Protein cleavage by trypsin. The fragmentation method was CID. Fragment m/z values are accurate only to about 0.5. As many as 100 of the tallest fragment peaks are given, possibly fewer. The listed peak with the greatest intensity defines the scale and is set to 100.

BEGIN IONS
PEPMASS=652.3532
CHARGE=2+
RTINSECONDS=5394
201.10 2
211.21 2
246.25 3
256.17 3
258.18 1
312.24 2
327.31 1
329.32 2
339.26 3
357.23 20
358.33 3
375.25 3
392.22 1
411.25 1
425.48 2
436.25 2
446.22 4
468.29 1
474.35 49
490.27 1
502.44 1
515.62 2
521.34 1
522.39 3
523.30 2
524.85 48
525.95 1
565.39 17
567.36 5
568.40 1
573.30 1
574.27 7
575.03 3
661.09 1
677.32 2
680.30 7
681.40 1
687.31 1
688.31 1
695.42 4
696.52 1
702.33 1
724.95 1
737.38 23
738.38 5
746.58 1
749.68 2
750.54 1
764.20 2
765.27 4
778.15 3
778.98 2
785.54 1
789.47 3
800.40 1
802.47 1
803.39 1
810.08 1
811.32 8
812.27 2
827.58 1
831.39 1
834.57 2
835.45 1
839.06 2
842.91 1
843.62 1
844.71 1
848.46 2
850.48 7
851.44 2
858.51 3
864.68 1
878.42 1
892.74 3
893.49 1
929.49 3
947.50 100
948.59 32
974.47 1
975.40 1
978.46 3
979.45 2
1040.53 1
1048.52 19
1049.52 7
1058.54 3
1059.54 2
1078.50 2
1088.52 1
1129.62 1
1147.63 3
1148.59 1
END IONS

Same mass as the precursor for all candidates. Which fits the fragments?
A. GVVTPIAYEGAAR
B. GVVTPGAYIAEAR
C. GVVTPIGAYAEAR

C

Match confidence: 0.99
Assignments: y2 +AR (246.25), y3 +E (375.25), y4 +A (446.22), y6 +AY (680.30), y7 +G (737.38), y8 +I (850.48), y9 +P (947.50), y9^2+ (474.35), y10 +T (1048.52), y10^2+ (524.85), y11 +V (1147.63), y11^2+ (574.27), b3 +GVV (256.17), b4 +T (357.23), b6 +PI (567.36), b8 +GA (695.42), b9 +Y (858.51), b11 +AE (1058.54), y11-H2O^2+ (565.39), b4-H2O (339.26), b5-H2O (436.25), a4 (329.32), b4 M+1 (358.33), b6 M+1 (568.40), y6 M+1 (681.40), b8 M+1 (696.52), y7 M+1 (738.38), y8 M+1 (851.44), y9 M+1 (948.59), y10 M+1 (1049.52), b11 M+1 (1059.54), y11 M+1 (1148.59)